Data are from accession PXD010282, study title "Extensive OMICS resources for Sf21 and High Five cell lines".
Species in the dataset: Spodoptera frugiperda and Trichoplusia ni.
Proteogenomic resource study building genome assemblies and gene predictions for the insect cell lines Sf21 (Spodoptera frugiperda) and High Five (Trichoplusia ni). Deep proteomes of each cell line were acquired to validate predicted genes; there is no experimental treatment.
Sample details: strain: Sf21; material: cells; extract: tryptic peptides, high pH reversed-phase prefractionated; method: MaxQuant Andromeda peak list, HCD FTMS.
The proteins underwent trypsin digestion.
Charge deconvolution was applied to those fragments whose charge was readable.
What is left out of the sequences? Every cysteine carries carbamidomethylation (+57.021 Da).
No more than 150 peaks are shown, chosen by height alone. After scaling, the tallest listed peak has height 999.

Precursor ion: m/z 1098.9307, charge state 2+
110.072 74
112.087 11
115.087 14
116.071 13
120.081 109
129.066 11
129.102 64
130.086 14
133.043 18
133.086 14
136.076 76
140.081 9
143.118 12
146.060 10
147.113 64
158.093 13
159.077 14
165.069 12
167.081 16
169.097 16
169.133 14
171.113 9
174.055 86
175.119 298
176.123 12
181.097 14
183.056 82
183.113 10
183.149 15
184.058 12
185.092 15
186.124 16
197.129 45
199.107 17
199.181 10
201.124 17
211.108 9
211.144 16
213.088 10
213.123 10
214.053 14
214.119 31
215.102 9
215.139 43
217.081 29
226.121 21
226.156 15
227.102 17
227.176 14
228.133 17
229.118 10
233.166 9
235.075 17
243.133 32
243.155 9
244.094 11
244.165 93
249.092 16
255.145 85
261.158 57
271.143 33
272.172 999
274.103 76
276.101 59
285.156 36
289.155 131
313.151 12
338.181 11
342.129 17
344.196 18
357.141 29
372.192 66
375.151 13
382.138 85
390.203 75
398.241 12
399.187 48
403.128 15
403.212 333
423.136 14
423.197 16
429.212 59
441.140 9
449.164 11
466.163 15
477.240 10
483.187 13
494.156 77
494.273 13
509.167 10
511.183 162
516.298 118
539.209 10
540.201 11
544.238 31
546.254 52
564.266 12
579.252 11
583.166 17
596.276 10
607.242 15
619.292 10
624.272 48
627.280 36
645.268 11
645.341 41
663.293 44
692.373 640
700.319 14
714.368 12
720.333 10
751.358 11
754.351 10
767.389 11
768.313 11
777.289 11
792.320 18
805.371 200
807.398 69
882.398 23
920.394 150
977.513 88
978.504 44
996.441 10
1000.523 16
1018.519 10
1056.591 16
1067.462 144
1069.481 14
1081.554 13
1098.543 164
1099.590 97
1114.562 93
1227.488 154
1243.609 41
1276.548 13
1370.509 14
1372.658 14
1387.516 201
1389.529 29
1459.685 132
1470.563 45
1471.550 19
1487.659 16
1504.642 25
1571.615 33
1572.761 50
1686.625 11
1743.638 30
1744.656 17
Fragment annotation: imm(R-NH3) = 112.09, imm(F) = 120.08, imm(C(cam)) = 133.04, y1-NH3 = 158.09, TG internal = 159.08, y1 = 175.12, y1 isotope = 176.12, LT-H2O internal = 197.13, LT internal = 215.14, DT internal = 217.08, EL internal = 243.13, TM(+15.99) internal = 249.09, y2-NH3 = 255.15, a2 = 261.16, b2-H2O = 271.14, y2 = 272.17, TGD internal = 274.10, b2 = 289.16, b3-H2O = 372.19, TGDT internal = 375.15, b3 = 390.20, y3 = 403.21, CFD internal = 423.14, b4-H2O = 429.21, y4 = 516.30, b5-H2O = 544.24, CCFD internal = 583.17, y5 = 645.34, b6 = 663.29, b7-H2O = 792.32, y6 = 805.37, y7 = 920.39, y8 = 1067.46, y9 = 1227.49, y10-NH3 = 1370.51, y10 = 1387.52, y11-CH4SO = 1470.56, y12-CH4SO = 1571.62
Suggested sequence: (+27.99)-FLTGDTM(+15.99)CCFDCELMPR (strong)
Mods: formylation on the N-terminus and oxidation on M7; Elemental formula: C90H137N23O31S5; Error: +0.6 ppm; Matched intensity: 50%; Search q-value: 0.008; Residues whose order the peaks leave open: F1-L2, G4-T6